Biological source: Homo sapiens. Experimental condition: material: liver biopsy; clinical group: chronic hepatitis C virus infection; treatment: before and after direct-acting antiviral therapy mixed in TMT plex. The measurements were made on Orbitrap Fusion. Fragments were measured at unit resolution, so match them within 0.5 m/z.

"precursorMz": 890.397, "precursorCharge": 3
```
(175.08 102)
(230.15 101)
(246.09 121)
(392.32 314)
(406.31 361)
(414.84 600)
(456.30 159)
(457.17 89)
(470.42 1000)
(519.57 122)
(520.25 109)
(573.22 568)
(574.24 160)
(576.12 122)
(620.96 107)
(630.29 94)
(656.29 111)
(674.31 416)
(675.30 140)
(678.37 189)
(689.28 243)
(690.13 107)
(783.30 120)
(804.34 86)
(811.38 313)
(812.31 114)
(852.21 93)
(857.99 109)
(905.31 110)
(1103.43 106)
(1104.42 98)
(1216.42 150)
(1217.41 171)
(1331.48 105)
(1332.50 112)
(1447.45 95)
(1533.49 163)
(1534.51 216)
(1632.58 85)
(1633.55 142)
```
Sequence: (tmt)-DLDTHQVSDDLS(ph)ETDISNEAR
Posterior probability: 0.75
Alternatives: (tmt)-DLDTHQVSDDLSET(ph)DISNEAR - 0.20
Too few site-determining ions to place the modification firmly.
Measured neutral mass: 2668.169 Da
Peak identities (first sequence): y1 = 175.08, y2 = 246.09, b5++ = 406.31, b6++ = 470.42, b7++ = 519.57, b3 = 573.22, b3 iso1 = 574.24, y5 = 576.12, b9++ = 620.96, b4-H2O = 656.29, b4 = 674.31, b4 iso1 = 675.30, b10++ = 678.37, y6 = 689.28, y6 iso1 = 690.13, a5 = 783.30, y7 = 804.34, b5 = 811.38, b5 iso1 = 812.31, prec-H3PO4+++ = 857.99, y8 = 905.31, y10-H3PO4 = 1103.43, y11-H3PO4 = 1216.42, y12-H3PO4 = 1331.48, y15-H3PO4 = 1632.58